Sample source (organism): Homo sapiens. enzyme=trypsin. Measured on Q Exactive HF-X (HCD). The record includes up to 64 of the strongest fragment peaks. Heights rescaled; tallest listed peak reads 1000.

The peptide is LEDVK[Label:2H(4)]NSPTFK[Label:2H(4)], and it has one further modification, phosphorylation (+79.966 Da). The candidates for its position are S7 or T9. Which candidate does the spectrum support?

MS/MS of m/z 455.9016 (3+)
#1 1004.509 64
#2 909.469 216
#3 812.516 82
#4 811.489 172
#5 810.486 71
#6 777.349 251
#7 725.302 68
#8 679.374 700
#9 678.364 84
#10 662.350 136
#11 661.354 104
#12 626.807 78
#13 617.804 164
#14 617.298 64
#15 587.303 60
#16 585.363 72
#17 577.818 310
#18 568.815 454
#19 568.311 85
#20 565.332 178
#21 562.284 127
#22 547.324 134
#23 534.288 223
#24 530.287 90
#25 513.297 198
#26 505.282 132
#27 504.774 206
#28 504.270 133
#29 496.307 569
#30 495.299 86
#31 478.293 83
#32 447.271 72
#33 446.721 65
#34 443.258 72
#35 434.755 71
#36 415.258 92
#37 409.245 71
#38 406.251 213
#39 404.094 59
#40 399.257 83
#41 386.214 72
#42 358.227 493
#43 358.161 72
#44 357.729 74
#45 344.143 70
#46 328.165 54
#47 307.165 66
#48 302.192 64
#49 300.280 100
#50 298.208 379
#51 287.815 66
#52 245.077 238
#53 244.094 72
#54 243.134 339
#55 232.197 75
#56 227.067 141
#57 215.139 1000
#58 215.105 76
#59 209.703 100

y3+ at 399.257 and y4+ at 496.307 can be explained by S7 but not by T9. Localized to S7: LEDVK[Label:2H(4)]NS[Phospho]PTFK[Label:2H(4)].

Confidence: confident
Fragment ions:
internal DV: 215.105
a2+: 215.139
internal ED-H2O: 227.067
internal VK[Label:2H(4)]: 232.197
b2+: 243.134
internal ED: 245.077
y2+: 298.208
internal EDV: 344.143
b3+: 358.161
y3+: 399.257
y7-H3PO4++: 406.251
y7-NH3++: 446.721
y4-H2O+: 478.293
y4+: 496.307
y8++: 504.774
y9-H3PO4++: 513.297
y9++: 562.284
y5-H3PO4+: 565.332
y10-H3PO4++: 577.818
y10-H2O++: 617.804
y10++: 626.807
y6-H3PO4+: 679.374
y6+: 777.349
y7-H3PO4+: 811.489
y7+: 909.469